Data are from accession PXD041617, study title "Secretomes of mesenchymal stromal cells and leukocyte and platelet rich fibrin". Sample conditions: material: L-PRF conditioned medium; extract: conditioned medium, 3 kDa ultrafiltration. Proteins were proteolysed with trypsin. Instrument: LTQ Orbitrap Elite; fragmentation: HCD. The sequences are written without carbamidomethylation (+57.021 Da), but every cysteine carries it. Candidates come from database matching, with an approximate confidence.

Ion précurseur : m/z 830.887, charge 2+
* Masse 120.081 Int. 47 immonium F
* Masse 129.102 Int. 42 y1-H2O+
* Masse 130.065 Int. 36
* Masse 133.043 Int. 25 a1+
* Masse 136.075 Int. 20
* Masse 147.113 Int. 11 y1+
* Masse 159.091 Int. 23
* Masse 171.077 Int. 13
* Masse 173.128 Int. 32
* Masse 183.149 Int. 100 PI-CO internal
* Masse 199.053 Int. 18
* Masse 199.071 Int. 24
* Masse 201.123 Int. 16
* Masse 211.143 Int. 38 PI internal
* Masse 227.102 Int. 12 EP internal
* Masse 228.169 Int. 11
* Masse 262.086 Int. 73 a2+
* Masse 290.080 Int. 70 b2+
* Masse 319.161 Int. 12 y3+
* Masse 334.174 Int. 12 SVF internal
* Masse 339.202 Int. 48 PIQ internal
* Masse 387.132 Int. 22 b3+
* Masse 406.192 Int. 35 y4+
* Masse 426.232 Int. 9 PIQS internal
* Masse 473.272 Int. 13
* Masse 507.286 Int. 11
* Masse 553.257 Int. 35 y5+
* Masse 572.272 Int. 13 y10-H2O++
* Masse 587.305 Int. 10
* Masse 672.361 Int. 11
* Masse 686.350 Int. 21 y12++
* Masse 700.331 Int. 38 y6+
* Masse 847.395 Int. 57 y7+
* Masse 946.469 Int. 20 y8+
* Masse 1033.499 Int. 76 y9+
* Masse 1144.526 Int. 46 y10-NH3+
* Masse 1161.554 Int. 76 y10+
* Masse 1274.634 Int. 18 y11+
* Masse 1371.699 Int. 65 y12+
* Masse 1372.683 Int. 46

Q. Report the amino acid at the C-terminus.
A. K = lysine.

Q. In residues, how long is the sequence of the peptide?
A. Its length is 14 residues.

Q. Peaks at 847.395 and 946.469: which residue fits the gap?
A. The step is 99.074; valine (V) has residue mass 99.068 and matches it.

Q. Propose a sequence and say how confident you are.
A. CEPIQSVFFFSGDK (0.99)